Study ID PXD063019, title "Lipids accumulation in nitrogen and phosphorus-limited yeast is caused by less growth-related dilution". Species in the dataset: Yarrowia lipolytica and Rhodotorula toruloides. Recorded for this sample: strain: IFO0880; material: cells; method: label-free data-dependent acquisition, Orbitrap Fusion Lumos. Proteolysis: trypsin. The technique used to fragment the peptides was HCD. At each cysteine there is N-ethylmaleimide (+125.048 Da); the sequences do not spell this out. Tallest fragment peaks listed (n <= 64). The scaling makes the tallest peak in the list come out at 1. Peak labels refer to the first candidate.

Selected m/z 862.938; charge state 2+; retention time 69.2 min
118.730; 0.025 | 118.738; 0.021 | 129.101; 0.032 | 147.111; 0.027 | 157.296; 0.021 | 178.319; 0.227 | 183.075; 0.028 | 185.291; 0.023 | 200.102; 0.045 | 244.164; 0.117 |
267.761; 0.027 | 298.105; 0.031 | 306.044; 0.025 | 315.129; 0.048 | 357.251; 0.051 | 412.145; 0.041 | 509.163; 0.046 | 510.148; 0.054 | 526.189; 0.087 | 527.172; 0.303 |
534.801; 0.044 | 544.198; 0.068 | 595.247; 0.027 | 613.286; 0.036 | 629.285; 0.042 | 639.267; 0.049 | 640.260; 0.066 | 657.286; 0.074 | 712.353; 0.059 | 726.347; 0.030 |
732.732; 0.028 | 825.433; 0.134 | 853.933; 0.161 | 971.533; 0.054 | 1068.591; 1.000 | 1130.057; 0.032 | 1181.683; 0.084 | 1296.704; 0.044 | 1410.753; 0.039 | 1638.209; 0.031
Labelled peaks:
129.101	y1-H2O
147.111	y1
244.164	y2
298.105	b3-NH3
315.129	b3
357.251	y3
412.145	b4-NH3
526.189	b5-H2O
527.172	b5-NH3
534.801	y10²⁺
544.198	b5
613.286	int. PGLTDE
629.285	a6
639.267	b6-H2O
640.260	b6-NH3
657.286	b6
853.933	p-H2O²⁺
971.533	y9
1068.591	y10
1181.683	y11
1296.704	y12
1410.753	y13
Potential peptides:
  QGENDIPGLTDEVLPK (secure, 99%)
Calculated mass: 1723.8628 Da | Bond coverage: 8 of 15 | Residues whose order the peaks leave open: Q1-E3, G8-V13